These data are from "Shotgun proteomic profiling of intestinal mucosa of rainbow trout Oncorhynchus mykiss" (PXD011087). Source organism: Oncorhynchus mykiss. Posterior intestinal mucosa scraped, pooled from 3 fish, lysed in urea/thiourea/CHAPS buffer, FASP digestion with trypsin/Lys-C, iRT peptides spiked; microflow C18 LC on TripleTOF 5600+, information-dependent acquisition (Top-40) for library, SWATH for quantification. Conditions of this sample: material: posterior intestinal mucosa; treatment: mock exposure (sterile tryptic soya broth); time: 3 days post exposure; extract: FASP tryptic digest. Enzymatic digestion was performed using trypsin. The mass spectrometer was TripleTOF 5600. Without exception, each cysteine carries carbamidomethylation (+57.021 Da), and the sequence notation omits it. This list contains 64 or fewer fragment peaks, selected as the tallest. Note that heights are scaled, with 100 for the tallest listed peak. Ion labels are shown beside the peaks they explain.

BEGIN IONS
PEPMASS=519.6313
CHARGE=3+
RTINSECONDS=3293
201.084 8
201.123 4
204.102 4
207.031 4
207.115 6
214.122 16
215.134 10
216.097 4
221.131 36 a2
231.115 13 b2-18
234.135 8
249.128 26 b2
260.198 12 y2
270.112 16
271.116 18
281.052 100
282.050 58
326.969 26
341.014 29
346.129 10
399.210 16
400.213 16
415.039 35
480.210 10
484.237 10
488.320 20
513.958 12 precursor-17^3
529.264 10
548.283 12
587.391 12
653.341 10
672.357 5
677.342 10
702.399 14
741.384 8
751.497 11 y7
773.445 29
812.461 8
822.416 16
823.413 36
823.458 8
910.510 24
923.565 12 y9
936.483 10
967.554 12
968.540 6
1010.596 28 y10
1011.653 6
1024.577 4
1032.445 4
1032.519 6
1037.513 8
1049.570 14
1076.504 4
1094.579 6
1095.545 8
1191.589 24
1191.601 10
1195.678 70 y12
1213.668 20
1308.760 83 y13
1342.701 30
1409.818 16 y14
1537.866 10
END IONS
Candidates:
1. FTIGQSTAHVVGVLK (0.95)
Modified residues: none
Calculated monoisotopic mass: 1555.8722 Da
Measured neutral mass: 1555.872 Da
Order not fixed by the main ion series: G4-Q5, T7-A8, H9-V13, L14-K15